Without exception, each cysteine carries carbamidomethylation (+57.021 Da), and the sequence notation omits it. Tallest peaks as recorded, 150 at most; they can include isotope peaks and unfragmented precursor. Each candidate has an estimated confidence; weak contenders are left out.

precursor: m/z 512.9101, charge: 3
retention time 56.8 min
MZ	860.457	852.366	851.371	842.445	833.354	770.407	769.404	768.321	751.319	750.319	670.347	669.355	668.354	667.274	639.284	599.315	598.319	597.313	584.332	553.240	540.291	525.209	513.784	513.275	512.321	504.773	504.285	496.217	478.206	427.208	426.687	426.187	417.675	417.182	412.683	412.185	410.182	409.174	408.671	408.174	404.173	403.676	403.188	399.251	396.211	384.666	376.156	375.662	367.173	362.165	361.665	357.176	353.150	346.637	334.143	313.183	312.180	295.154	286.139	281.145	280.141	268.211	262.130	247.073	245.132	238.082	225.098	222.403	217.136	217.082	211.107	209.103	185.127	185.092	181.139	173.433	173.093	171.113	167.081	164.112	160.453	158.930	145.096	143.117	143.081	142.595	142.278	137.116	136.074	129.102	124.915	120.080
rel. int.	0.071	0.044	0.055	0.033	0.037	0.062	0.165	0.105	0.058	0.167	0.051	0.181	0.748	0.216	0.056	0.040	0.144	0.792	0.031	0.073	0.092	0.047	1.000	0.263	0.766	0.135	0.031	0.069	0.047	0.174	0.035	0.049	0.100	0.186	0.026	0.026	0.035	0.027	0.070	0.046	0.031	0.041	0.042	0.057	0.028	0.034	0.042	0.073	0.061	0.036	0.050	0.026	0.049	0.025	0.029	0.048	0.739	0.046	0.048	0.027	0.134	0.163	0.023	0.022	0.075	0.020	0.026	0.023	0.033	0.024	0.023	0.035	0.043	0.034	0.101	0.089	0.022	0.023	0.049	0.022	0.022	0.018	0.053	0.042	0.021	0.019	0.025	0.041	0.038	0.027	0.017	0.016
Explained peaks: b2+ = 143.081 | internal GL-CO = 143.117 | internal TA-CO = 145.096 | y1-NH3+ = 164.112 | internal GL = 171.113 | internal TA = 173.093 | y1+ = 181.139 | internal AH = 209.103 | internal SE = 217.082 | internal HS = 225.098 | internal DM = 247.073 | b3-H2O+ = 262.130 | b3+ = 280.141 | b3+ M+1 = 281.145 | internal GLD = 286.139 | y2-NH3+ = 295.154 | y2+ = 312.180 | y2+ M+1 = 313.183 | b7++ = 334.143 | internal AGLD = 357.176 | b4+ = 367.173 | b8-H2O++ = 375.662 | b8-NH3++ = 376.156 | b8++ = 384.666 | y3-NH3+ = 410.182 | internal GLDM = 417.182 | b9-H2O++ = 426.187 | b9-H2O++ M+1 = 426.687 | y3+ = 427.208 | b5-H2O+ = 478.206 | b5+ = 496.217 | y4+ = 540.291 | b6+ = 553.240 | y5+ = 597.313 | y5+ M+1 = 598.319 | a7+ = 639.284 | b7+ = 667.274 | y6+ = 668.354 | y6+ M+1 = 669.355 | b8-H2O+ = 750.319 | b8-H2O+ M+1 = 751.319 | b8+ = 768.321 | y7+ = 769.404 | y7+ M+1 = 770.407 | b9-H2O+ = 851.371
Peptide: AAHSEGNTTAGLDMR[Label:13C(6)] - 0.99
Modified residues: a heavy SILAC label on R15 | Chemical formula: C54[13C]6H99N21O24S | Calculated monoisotopic mass: 1535.7094 Da | Share of listed intensity explained: 57% | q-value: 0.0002 | Protein match: T-complex protein 1 subunit beta (CCT2, P78371) | Species: Homo sapiens | Neutral mass: 1535.708 Da | Residues the ladder does not order: none

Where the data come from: The specimen is from Homo sapiens. Recorded for this sample: strain: HEK293T; material: cells; extract: FLAG pull-down of PP7-tagged RNA. Enzymatic digestion was performed using trypsin. Run on Orbitrap Fusion, fragmented with HCD.